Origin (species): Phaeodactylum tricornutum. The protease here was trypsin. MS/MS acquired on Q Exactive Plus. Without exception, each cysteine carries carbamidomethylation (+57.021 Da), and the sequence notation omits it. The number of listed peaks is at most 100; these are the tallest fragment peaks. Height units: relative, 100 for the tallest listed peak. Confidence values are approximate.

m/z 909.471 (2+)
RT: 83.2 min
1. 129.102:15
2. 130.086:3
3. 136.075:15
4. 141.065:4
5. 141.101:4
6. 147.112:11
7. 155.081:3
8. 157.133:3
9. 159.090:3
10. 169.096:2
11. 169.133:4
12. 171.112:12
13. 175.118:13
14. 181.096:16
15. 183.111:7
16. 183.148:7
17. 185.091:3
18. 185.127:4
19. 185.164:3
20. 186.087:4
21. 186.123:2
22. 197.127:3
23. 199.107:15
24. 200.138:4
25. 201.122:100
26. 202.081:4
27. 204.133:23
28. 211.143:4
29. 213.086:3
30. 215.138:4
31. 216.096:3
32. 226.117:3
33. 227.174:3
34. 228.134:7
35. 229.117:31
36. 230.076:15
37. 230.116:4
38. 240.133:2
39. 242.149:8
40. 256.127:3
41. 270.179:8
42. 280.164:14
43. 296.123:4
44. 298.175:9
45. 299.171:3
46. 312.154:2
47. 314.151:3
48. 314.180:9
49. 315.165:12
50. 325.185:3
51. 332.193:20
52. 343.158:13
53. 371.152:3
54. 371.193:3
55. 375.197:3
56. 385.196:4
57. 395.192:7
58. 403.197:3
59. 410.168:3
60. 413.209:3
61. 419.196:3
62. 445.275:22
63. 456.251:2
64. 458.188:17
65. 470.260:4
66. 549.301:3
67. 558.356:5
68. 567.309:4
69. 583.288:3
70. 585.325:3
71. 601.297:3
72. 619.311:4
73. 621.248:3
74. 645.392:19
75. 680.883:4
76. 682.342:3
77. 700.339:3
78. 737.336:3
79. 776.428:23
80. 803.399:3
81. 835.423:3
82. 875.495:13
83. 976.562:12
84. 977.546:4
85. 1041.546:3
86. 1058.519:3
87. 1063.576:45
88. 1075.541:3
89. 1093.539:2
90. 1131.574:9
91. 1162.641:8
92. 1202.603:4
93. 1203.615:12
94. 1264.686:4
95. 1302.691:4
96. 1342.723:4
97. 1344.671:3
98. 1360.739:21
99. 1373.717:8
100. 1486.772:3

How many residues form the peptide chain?
Peptide length = 17 residues.

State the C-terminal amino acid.
Lysine (K)

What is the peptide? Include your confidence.
DINDPTVSTVMSLIQGK - 0.99

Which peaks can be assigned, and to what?
a2: 201.122
y10: 1063.576
b2: 229.117
y2: 204.133
y7: 776.428
y4: 445.275
y13: 1360.739
y3: 332.193
y6: 645.392
b4: 458.188
int(PT-H2O): 181.096
int(PT): 199.107
int(ND): 230.076
y1-H2O: 129.102
int(PTV-H2O): 280.164
y8: 875.495
b3: 343.158
a3: 315.165
int(PT-CO): 171.112
y1: 147.112
y3-H2O: 314.180
int(PTV): 298.175
y11: 1162.641
int(IQ): 242.149
int(IN): 228.134
y5: 558.356
int(ND-CO): 202.081
int(QG): 186.087
y13++: 680.883
y13-H2O: 1342.723
int(IN-CO): 200.138
int(DP): 213.086
int(LI): 227.174
int(IQG): 299.171
b7-H2O: 737.336
y1-NH3: 130.086
int(PTVSTV): 585.325
int(STVM): 419.196
int(DP-CO): 185.091
y2-H2O: 186.123

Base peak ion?
m/z 201.122 is due to a2, that is, the first 2 residues (DI), charge 1+, minus CO.

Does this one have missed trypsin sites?
The peptide contains none.